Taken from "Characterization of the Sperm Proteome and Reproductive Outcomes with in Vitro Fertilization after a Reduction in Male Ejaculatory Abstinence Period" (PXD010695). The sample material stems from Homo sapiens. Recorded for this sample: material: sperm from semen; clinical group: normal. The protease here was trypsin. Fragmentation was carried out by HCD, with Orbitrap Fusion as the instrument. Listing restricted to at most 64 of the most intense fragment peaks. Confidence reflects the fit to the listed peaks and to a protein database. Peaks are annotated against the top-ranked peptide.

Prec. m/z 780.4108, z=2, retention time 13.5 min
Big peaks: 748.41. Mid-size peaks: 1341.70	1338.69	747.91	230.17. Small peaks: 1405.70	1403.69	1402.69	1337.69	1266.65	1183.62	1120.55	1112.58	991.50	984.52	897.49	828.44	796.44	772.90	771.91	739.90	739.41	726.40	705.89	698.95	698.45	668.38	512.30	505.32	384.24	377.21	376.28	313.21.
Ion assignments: y_1 (376.28) | y_2 (505.32) | y_3 (668.38) | y_5 (984.52) | y_6 (1112.58) | tag ion (230.17)
Suggested sequence: [+229.1629]-SMQRC[+57.0215]YEK[+229.1629]
Estimated confidence: 0.90
Alternative assignments: none
PTMs: a TMT 6/10/11-plex tag on the N-terminus, carbamidomethylation on C5 and a TMT 6/10/11-plex tag on K8 | Mass error: +4.4 ppm | Share of listed intensity explained: 10% | Bonds covered: 5 of 7 | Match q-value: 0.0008 | From protein: Uveal autoantigen with coiled-coil domains and ankyrin repeats (UACA, Q9BZF9) | Position in protein: 1137-1144 | Species: Homo sapiens | Residues the ladder does not order: S1-M2, R4-C5